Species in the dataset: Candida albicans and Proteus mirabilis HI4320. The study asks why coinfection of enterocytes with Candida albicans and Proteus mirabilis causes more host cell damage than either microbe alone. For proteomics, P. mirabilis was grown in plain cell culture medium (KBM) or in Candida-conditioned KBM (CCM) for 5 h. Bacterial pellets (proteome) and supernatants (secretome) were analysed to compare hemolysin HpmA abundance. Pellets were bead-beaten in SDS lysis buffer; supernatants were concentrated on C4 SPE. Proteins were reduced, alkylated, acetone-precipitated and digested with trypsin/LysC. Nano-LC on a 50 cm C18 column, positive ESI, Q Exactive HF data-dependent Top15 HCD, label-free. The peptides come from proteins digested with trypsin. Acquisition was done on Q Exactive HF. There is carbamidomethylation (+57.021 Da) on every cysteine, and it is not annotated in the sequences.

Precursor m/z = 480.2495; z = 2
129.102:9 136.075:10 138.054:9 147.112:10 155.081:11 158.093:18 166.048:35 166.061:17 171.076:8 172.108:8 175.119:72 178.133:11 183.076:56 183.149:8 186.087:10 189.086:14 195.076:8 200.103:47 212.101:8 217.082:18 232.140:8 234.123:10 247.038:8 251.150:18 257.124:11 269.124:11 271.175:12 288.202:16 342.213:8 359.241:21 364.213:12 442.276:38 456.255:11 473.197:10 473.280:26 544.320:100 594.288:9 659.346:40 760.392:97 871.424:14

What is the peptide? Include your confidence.
AQTDANAIR, secure, 99%

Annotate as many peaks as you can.
175.119	y1
288.202	y2
359.241	y3
473.280	y4
544.320	y5
659.346	y6
760.392	y7
200.103	b2
158.093	y1-NH3
271.175	y2-NH3
342.213	y3-NH3
456.255	y4-NH3
871.424	y8-NH3
183.076	b2-NH3
172.108	a2
186.087	internal AN
189.086	internal TD-CO
217.082	internal TD
257.124	internal ANA

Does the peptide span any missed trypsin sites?
No, none.

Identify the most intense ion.
At m/z 544.320: y5, corresponding to the last 5 residues (ANAIR), charge 1+.

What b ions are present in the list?
b2.